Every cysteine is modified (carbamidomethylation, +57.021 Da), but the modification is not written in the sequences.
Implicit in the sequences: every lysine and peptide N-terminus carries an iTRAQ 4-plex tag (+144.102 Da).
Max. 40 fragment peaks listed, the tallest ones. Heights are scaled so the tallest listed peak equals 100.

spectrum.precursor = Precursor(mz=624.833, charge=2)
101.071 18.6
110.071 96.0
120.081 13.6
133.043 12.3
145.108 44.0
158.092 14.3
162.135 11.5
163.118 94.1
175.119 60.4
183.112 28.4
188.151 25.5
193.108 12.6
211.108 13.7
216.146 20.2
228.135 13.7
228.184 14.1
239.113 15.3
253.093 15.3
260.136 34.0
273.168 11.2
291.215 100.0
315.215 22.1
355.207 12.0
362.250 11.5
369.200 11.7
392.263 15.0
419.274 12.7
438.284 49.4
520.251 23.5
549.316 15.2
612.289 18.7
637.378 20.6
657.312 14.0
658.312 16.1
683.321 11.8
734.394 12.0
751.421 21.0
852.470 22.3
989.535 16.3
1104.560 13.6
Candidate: DHTNAQFK
How sure: 99%
Not ruled out: nothing close
Modified residues: only the fixed ones | Chemical formula: C49[13C]6H85N15[15N]2O16 | Theoretical neutral mass: 1247.6502 Da | Matched intensity: 52% | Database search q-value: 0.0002 | Source protein: NADH dehydrogenase [ubiquinone] iron-sulfur protein 3, mitochondrial (Ndufs3, Q9DCT2) | Organism: Mus musculus
Assignments: {"101.071": "imm(Q)", "110.071": "imm(H)", "120.081": "imm(F)", "145.108": "tag ion", "239.113": "int. HT", "260.136": "b1", "291.215": "y1", "369.200": "a2", "438.284": "y2", "549.316": "y3-17", "612.289": "b4", "637.378": "y4", "683.321": "b5", "734.394": "y5-17", "751.421": "y5", "852.470": "y6", "989.535": "y7"}

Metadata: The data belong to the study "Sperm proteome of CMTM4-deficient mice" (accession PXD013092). The analysed material came from Mus musculus. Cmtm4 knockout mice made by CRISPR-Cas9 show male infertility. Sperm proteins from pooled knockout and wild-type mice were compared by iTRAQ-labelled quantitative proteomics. Sample details: material: sperm; itraq mix: Cmtm4 knockout and wild type. Proteins were proteolysed with trypsin. MS/MS acquired on Q Exactive.